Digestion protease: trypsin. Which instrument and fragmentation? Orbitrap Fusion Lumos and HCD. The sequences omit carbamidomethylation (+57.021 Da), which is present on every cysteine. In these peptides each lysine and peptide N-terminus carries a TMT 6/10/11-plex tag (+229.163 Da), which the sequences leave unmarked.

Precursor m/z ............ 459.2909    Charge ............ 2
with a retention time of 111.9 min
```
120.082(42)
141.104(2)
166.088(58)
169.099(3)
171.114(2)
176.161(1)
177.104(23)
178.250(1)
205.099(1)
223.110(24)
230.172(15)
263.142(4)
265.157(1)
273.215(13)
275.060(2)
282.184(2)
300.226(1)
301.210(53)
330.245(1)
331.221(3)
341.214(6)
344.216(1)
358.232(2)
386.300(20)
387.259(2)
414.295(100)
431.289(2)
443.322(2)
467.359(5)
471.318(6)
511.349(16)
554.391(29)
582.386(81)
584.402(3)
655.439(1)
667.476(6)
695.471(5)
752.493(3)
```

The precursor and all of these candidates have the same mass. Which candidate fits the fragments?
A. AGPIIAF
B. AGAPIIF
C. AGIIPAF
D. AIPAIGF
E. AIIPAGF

It's D: AIPAIGF. Match counts for b and y ions: 4 for A, 4 for B, 6 for C, 8 for D and 6 for E.

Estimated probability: 0.90
Alternatives: ALPALGF, 0.05
Marked peaks for the first candidate:
ion	m/z
y1+	166.088
y2+	223.110
b1+	301.210
b2+	414.295
b3+	511.349
b4+	582.386
b5+	695.471
b6+	752.493
y2-H2O+	205.099
a1+	273.215
a2+	386.300
a4+	554.391
a5+	667.476
int. PA-CO	141.104
int. PA	169.099
int. IG	171.114
int. IPA	282.184
Imm-F	120.082
cleaved tag	230.172